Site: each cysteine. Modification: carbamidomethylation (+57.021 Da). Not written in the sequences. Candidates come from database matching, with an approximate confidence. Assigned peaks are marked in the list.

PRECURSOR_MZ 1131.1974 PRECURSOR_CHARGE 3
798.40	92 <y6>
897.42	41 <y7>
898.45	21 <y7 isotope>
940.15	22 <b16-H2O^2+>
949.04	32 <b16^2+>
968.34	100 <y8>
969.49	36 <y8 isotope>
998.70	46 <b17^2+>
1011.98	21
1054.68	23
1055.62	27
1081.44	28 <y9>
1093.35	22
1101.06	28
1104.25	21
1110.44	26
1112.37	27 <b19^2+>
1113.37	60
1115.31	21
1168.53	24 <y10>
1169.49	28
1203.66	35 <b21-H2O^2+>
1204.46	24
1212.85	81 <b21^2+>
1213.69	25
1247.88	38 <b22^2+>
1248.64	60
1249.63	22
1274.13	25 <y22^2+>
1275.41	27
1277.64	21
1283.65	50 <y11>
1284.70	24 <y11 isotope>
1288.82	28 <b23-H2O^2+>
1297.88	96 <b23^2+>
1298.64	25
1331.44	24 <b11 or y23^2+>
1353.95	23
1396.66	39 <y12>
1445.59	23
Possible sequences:
- EKMDLIDLEDEHIDAEVLDSLAVTMEDFR, probability 90%
Calculated mass: 3390.5847 Da | Explained intensity: 63% | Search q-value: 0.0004 | Observed mass: 3390.570 Da

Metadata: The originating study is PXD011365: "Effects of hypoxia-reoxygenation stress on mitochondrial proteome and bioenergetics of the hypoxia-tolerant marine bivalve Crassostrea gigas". The analysed material came from Magallana gigas. Experimental condition: material: gill mitochondria; extract: phosphoprotein-enriched mitochondrial proteins. Proteins were cut into peptides with trypsin. Fragment masses are of low resolution, good to about 0.5 m/z.